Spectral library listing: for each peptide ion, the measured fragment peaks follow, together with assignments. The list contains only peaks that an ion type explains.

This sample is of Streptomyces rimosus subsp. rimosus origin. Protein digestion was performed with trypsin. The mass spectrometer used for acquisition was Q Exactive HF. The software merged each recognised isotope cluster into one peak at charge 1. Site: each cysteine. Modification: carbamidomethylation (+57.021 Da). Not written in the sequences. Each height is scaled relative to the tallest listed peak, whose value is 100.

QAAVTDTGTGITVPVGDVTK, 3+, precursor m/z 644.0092
(715.400,100) "y7"
(915.517,18) "y9"
(884.411,14) "b10-18"
(369.178,13) "int(PVGD)"
(519.279,13) "y5"
(814.471,10) "y8"
(827.393,9) "b9-18"
(468.247,9) "int(PVGDV)"
(254.150,8) "int(PVG)"
(902.424,6) "b10"
(169.134,6) "int(VP-28)"
(618.349,6) "y6"
(197.129,6) "int(VP)"
(1098.544,6) "b12-18"
(173.129,5) "int(VT-28)"
(200.103,5) "b2"
(143.118,5) "int(AV-28)"
(347.230,5) "y3"
(271.141,5) "b3"
(569.294,5) "int(PVGDVT)"
(353.182,4) "b4-17"
(726.345,4) "b8-18"
(697.392,4) "y7-18"
(248.161,4) "y2"
(201.124,3) "int(VT)"
(272.160,3) "int(AVT)"
(147.113,3) "y1"
(454.231,3) "b5-17"
(669.320,3) "b7-18"
(568.274,3) "b6-18"
(1085.622,3) "y11"
(172.108,2) "a2"
(744.356,2) "b8"
(1028.597,2) "y10"
(159.076,2) "int(TG)"
(352.199,2) "b4-18"
(471.254,2) "b5"
(215.140,2) "int(IT)"
(171.113,2) "int(AV)"
(670.309,2) "b7-17"
(183.077,2) "b2-17"
(272.123,2) "int(VGD)"
(586.284,2) "b6"
(254.113,2) "b3-17"
(453.251,1) "b5-18"
(373.170,1) "int(GDVT)"
(187.145,1) "int(IT-28)"
(183.113,1) "int(VT-18)"
(370.210,1) "b4"
(462.256,1) "y4"
(182.093,1) "b2-18"
(253.130,1) "b3-18"
(845.404,1) "b9"
(141.066,1) "int(TG-18)"
(687.329,1) "b7"
Confidence in the match: confident

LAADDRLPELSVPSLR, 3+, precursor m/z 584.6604
(1567.848,100) "y14"
(1638.886,67) "y15"
(1381.786,56) "y12"
(175.120,47) "y1"
(472.292,41) "y4"
(157.134,40) "a2"
(185.129,27) "b2"
(1496.818,21) "y13"
(201.123,15) "int(LS)"
(288.204,15) "y2"
(658.391,15) "y6"
(185.092,12) "int(PS)"
(215.140,12) "int(EL-28)"
(1266.763,12) "y11"
(167.082,11) "int(PS-18)"
(981.505,10) "b9"
(243.135,9) "int(EL)"
(158.092,9) "y1-17"
(169.097,9) "int(SV-18)"
(197.128,9) "int(VP)"
(187.107,8) "int(SV)"
(173.129,8) "int(LS-28)"
(211.144,8) "int(LP)"
(157.097,7) "int(PS-28)"
(455.264,7) "y4-17"
(771.479,7) "y7"
(228.135,6) "y4-17^2"
(183.149,6) "int(LP-28)"
(159.077,6) "int(AD-28)"
(571.366,6) "y5"
(236.647,6) "y4^2"
(183.113,6) "int(LS-18)"
(199.108,5) "int(PE-28)"
(227.102,5) "int(PE)"
(642.318,5) "b6"
(169.134,5) "int(VP-28)"
(429.236,5) "int(ELSV)"
(1163.609,5) "b11-18"
(187.071,5) "int(AD)"
(755.410,4) "b7"
Confidence in the match: confident